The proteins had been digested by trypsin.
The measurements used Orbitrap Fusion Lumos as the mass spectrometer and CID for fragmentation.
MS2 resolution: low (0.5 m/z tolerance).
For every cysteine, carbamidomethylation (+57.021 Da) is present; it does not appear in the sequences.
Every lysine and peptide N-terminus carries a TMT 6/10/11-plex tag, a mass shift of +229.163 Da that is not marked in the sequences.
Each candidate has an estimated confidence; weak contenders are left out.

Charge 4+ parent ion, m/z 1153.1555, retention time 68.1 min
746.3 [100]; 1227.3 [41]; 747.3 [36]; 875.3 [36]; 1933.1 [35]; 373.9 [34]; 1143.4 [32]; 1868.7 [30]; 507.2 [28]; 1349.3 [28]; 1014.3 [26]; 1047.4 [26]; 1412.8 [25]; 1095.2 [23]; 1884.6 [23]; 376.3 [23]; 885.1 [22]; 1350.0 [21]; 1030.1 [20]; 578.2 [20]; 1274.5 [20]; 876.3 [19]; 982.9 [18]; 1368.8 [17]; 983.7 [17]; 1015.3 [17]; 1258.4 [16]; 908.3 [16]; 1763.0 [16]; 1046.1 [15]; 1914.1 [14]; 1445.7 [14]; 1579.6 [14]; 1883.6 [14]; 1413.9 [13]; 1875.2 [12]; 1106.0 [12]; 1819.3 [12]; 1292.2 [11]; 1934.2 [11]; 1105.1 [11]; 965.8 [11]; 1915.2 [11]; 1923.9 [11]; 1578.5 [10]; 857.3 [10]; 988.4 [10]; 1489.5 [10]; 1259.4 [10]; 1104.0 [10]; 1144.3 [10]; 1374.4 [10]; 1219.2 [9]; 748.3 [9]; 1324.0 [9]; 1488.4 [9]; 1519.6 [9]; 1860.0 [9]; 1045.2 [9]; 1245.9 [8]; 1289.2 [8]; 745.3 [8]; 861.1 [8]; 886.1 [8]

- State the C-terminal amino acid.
  Lysine (K)

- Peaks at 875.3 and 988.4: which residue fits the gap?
  The gap comes to 113.1. The residue that fits is leucine or isoleucine (L/I), residue mass 113.1.

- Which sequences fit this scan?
  EDS(+79.97)DEEEDDDS(+79.97)EEDEEDDEDEDEDEDEIEPAAMK
Confidence: 99%

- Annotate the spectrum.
  376.3 is y1 | 507.2 is y2 | 578.2 is y3 | 746.3 is y5 | 373.9 is y5²⁺ | 875.3 is y6 | 988.4 is y7 | 861.1 is y13²⁺ | 982.9 is y15²⁺ | 1047.4 is y16²⁺ | 1105.1 is y17²⁺ | 1227.3 is y19²⁺ | 1349.3 is y21²⁺ | 885.1 is b5 | 1014.3 is b6 | 1143.4 is b7 | 1258.4 is b8 | 1488.4 is b10 | 1445.7 is b21²⁺ | 1045.2 is b7-H3PO4 | 1274.5 is b19-H3PO4²⁺ | 1763.0 is b27-H3PO4²⁺ | 1819.3 is b28-H3PO4²⁺ | 1883.6 is b29-H3PO4²⁺ | 857.3 is y6-H2O or a5 | 747.3 is y5 iso1 | 876.3 is y6 iso1 | 886.1 is b5 iso1 | 1015.3 is b6 iso1 | 1144.3 is b7 iso1 | 1259.4 is b8 iso1 | 1489.5 is b10 iso1

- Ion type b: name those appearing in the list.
  b5, b6, b7, b8, b10 and b21.

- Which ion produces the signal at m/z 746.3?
  For m/z 746.3, the assignment is y5: the last 5 residues (PAAMK), charge 1+.

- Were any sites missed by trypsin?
  No missed sites.

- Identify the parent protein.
  Nucleolin (NCL, P19338), residues 143 to 176.